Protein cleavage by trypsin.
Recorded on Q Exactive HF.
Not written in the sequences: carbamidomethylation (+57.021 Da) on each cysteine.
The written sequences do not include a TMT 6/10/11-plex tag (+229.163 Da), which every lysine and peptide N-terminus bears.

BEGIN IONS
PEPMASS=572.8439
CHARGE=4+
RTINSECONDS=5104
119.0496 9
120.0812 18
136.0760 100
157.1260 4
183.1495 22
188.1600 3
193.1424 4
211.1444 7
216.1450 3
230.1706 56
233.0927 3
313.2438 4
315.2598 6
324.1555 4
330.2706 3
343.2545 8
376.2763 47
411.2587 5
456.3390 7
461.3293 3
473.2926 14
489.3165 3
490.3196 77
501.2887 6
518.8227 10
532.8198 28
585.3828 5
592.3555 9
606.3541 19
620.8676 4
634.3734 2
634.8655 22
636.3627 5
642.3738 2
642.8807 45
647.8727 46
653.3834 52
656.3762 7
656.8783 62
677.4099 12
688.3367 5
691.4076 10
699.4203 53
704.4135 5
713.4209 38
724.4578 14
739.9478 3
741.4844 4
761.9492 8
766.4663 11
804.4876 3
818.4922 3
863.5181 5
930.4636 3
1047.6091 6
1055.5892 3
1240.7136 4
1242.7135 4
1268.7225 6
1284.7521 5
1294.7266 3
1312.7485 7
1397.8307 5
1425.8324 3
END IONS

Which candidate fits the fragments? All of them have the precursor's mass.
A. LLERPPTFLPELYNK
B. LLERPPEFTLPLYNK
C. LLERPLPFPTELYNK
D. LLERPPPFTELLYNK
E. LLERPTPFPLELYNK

Option B.

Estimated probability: 99%
Ions assigned: 120.0812 imm(F) | 136.0760 imm(Y) | 183.1495 LP-CO internal | 211.1444 LP internal | 230.1706 tag ion | 315.2598 a1 | 324.1555 PPE internal | 343.2545 b1 | 376.2763 y1 | 411.2587 b5-NH3^2 | 456.3390 b2 | 473.2926 y2-NH3 | 490.3196 y2 | 532.8198 b7^2 | 585.3828 b3 | 606.3541 b8^2 | 636.3627 y3-NH3 | 647.8727 b9-H2O^2 | 653.3834 y3 | 656.8783 b9^2 | 704.4135 b10-H2O^2 | 713.4209 b10^2 | 724.4578 b4-NH3 | 741.4844 b4 | 761.9492 b11^2 | 766.4663 y4 | 818.4922 b12^2 | 863.5181 y5 | 1047.6091 b7-NH3 | 1284.7521 a9 | 1294.7266 b9-H2O | 1312.7485 b9 | 1397.8307 a10 | 1425.8324 b10